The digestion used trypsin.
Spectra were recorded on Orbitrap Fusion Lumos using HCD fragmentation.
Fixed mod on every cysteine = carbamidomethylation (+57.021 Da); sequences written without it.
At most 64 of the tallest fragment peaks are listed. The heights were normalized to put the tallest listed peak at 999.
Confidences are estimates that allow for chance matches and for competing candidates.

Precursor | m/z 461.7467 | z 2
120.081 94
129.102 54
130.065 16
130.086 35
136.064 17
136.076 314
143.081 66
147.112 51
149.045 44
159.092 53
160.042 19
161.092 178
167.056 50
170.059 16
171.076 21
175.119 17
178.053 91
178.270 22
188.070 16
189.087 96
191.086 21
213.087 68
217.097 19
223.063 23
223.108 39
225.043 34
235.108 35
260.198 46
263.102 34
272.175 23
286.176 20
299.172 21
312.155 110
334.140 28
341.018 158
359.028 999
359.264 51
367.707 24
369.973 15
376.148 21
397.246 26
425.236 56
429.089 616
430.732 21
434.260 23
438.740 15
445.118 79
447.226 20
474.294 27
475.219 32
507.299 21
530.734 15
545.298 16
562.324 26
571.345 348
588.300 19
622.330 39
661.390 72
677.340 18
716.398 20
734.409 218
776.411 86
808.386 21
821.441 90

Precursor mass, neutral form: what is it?
921.479 Da; that is (m/z − 1.00728) times 2.

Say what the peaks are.
571.345	y5
136.076	imm. Y
734.409	y6
161.092	a2
312.155	int(PDV)
189.087	b2
821.441	y7
425.236	int(PDVL)
129.102	y1-H2O
147.112	y1
359.264	y3
260.198	y2
130.086	y1-NH3
475.219	int(YPDV)
334.140	b3-H2O
474.294	y4
367.707	y6(2+)
376.148	int(YPD)
171.076	b2-H2O
286.176	y5(2+)
716.398	y6-H2O

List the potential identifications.
TSYPDVLK, 99%

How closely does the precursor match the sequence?
Since the calculated m/z is 461.7477, the error works out to -2.1 ppm.

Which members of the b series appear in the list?
b2.

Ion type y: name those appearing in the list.
y1, y2, y3, y4, y5, y6 and y7.

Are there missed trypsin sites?
Zero.